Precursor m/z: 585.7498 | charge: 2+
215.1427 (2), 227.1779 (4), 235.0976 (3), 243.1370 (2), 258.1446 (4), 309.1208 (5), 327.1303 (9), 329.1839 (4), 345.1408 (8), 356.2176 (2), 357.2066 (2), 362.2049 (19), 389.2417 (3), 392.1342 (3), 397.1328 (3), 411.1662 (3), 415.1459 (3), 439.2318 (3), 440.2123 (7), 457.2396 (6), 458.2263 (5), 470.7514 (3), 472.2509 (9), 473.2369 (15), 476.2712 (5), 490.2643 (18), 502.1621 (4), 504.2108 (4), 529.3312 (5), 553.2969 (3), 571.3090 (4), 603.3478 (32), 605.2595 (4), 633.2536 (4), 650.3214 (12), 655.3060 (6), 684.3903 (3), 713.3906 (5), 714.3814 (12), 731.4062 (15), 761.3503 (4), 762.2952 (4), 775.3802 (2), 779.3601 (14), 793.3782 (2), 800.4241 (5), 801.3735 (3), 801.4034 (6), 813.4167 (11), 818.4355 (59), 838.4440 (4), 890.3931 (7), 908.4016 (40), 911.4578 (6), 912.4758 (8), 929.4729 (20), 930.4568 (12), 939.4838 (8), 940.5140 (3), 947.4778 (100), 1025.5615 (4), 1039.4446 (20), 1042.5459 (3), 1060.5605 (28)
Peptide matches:
  MMEEC[Propionamide]SLEK [99%]
Molecular formula: C46H79N11O18S3; Calculated monoisotopic mass: 1169.4767 Da; Cleavages seen: 6 of 8; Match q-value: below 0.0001; Protein's organism: Homo sapiens; Stretches of unproven order: L7-K9
What each peak is: 908.4016 (y7), 1039.4446 (y8), 779.3601 (y6), 650.3214 (y5), 890.3931 (y7-H2O), 476.2712 (y4), 258.1446 (y2-H2O), 761.3503 (y6-H2O), 235.0976 (a2), 389.2417 (y3), 392.1342 (b3)

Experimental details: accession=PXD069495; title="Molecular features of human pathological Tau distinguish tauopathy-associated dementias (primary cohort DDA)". The analysed material came from Homo sapiens. Conditions of this sample: material: cerebral cortex; clinical group: chronic traumatic encephalopathy; extract: sarkosyl-insoluble fraction. Proteins were cut into peptides with trypsin. Spectrometer: timsTOF Pro.